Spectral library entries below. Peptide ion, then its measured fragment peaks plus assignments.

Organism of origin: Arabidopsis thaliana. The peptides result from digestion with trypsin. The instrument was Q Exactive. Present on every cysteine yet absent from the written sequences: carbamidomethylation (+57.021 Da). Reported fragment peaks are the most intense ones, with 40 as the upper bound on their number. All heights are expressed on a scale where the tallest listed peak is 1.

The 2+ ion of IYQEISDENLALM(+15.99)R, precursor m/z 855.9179
889.4561; 1.00
825.4581; 0.91
1064.5109; 0.88 (y9+)
1000.5083; 0.77 (y9-CH4SO+)
1208.5861; 0.71
1242.6390; 0.46 (y11-CH4SO+)
1306.6331; 0.44 (y11+)
1177.5927; 0.43 (y10+)
1276.6385; 0.43
1113.5927; 0.41 (y10-CH4SO+)
972.4959; 0.34
1129.5699; 0.31
1212.6432; 0.31
907.4681; 0.28
1321.6689; 0.27
371.1764; 0.27
1036.4940; 0.26
1340.6388; 0.25
1193.5706; 0.23
1093.5577; 0.21
1434.6968; 0.21 (y12+)
353.1734; 0.21
977.4753; 0.19 (y8+)
534.2565; 0.19 (b4+)
1370.7001; 0.17 (y12-CH4SO+)
791.9131; 0.15
506.2759; 0.15 (y4+)
500.2585; 0.14
708.8527; 0.14 (y12-H2O++)
913.4820; 0.13 (y8-CH4SO+)
798.4551; 0.13 (y7-CH4SO+)
777.4188; 0.13
691.3634; 0.13
906.4455; 0.12
1353.6709; 0.12
405.2195; 0.12 (b3+)
1005.5263; 0.11
862.4552; 0.11 (y7+)
1190.5739; 0.10
421.1714; 0.10 (internal YQE)
Posterior probability: 0.90

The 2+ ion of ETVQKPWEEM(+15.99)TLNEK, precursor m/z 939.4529
1292.5878; 1.00 (y10+)
1228.5867; 0.68 (y10-CH4SO+)
907.4573; 0.21 (precursor-CH4SO++)
930.4475; 0.16 (precursor-H2O++)
1274.5682; 0.12 (b10+)
1420.6941; 0.12 (y11+)
898.4448; 0.11
1356.6837; 0.10 (y11-CH4SO+)
312.1540; 0.10 (b3-H2O+)
1210.5757; 0.09 (b10-CH4SO+)
1618.8007; 0.07
710.8432; 0.06 (y11++)
1131.5428; 0.06 (y9-CH4SO+)
390.1887; 0.05
1195.5356; 0.04 (y9+)
1009.4627; 0.04 (y8+)
880.4155; 0.04 (y7+)
458.2149; 0.04
874.9247; 0.03 (y14++)
678.8439; 0.03 (y11-CH4SO++)
604.3303; 0.03 (y5+)
440.2177; 0.03 (b4-H2O+)
766.3551; 0.03 (y12-NH3++)
1127.5400; 0.03 (b9+)
824.4124; 0.02 (y13++)
1146.4865; 0.02
714.4144; 0.02
945.4470; 0.02
1082.4746; 0.02
586.3144; 0.02 (b5+)
702.3339; 0.02 (y11-NH3++)
687.3661; 0.02 (y6-CH4SO+)
542.2172; 0.02
751.3724; 0.02 (y6+)
774.8742; 0.02 (y12++)
828.4216; 0.02
689.2653; 0.02 (internal PWEEM(+15.99))
503.2770; 0.02 (y4+)
901.7169; 0.01
816.4118; 0.01 (y7-CH4SO+)
Posterior probability: 0.99

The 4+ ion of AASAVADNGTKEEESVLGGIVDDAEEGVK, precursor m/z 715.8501
961.4494; 1.00 (y9+)
862.3818; 0.96 (y8+)
1188.5770; 0.61 (y12+)
747.3560; 0.29 (y7+)
721.8250; 0.28 (b15-H2O++)
1442.6387; 0.18 (b15-H2O+)
1131.5598; 0.18 (y11+)
632.3262; 0.16 (y6+)
1074.5259; 0.12 (y10+)
1142.4974; 0.11
650.7897; 0.10
1043.4351; 0.10
1115.5463; 0.09 (b12+)
712.8217; 0.09
1301.6440; 0.08
771.3652; 0.08 (b16-H2O++)
687.3177; 0.08 (b14++)
973.4848; 0.08
400.2257; 0.08 (b5+)
432.2489; 0.08 (y4+)
844.3698; 0.07 (y8-H2O+)
730.8315; 0.07 (b15++)
1160.5052; 0.07
902.4212; 0.07
1202.5465; 0.05
879.9225; 0.05
700.3241; 0.05 (b8+)
707.3546; 0.05
561.2856; 0.05 (y5+)
1197.5735; 0.05
1061.4491; 0.04
637.2961; 0.04
762.3604; 0.04
789.3525; 0.04
1049.5101; 0.04
672.4022; 0.03
757.3515; 0.03 (b9+)
816.3624; 0.03
820.4432; 0.03
622.7944; 0.03 (b13++)
Posterior probability: 0.99

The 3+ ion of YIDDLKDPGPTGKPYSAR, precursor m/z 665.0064
565.8019; 1.00 (y11++)
1130.5955; 0.82 (y11+)
858.9324; 0.79 (y16++)
801.3846; 0.55
593.3063; 0.53 (y5+)
863.4137; 0.33 (b7+)
793.4164; 0.22
587.2677; 0.17
1245.6195; 0.16 (y12+)
743.9125; 0.14 (y14++)
778.4218; 0.14 (y7+)
687.3652; 0.13 (y13++)
681.7775; 0.12
610.3103; 0.12
488.7665; 0.09 (y9++)
940.4492; 0.08
575.2924; 0.08 (y5-H2O+)
538.2977; 0.08 (internal PGPTGK)
1033.5417; 0.07 (y10+)
879.4648; 0.07 (y8+)
1124.5378; 0.07
623.3220; 0.07 (y12++)
1017.4842; 0.06 (b9+)
507.2086; 0.06 (b4+)
660.5980; 0.06
401.2009; 0.06
517.2811; 0.05 (y10++)
672.4007; 0.05
781.4183; 0.05
825.1181; 0.05
472.2348; 0.05
496.2630; 0.05
784.3658; 0.05
771.3315; 0.04
749.6577; 0.04
731.3816; 0.04
721.4022; 0.04 (y6+)
712.9848; 0.04
455.1615; 0.04
Posterior probability: 0.99

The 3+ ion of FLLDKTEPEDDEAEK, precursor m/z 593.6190
932.3846; 1.00 (y8+)
759.8499; 0.60 (y13++)
783.4206; 0.54
1162.4742; 0.50 (y10+)
683.3682; 0.42
732.8976; 0.39
554.9684; 0.38
831.9473; 0.29
645.7914; 0.25 (y11++)
1061.4266; 0.25 (y9+)
703.2973; 0.22 (y12++)
466.6928; 0.20 (y8++)
355.0777; 0.19
587.3061; 0.19
706.2781; 0.18 (y6+)
614.3489; 0.17
750.8393; 0.17 (y13-H2O++)
775.9037; 0.15
711.8685; 0.13
767.3930; 0.12
1043.4224; 0.10 (y9-H2O+)
569.2965; 0.10
632.8439; 0.10
476.2363; 0.08 (y4+)
835.3364; 0.08 (y7+)
536.7797; 0.08
591.2656; 0.07 (y5+)
788.4119; 0.07
816.3942; 0.06 (y14++)
576.2969; 0.06
Posterior probability: 0.99

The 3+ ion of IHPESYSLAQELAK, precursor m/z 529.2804
659.3757; 1.00 (y6+)
796.3652; 0.50 (b7-H2O+)
814.3736; 0.40 (b7+)
588.3423; 0.31 (y5+)
772.4604; 0.29 (y7+)
460.2808; 0.20 (y4+)
859.4933; 0.20 (y8+)
571.3131; 0.19 (y5-NH3+)
564.2881; 0.17 (b5+)
727.3416; 0.16 (b6+)
709.3309; 0.14 (b6-H2O+)
846.4648; 0.12
442.2049; 0.12
546.2075; 0.11
499.3196; 0.09
477.2459; 0.06 (b4+)
513.2601; 0.05
Posterior probability: 0.98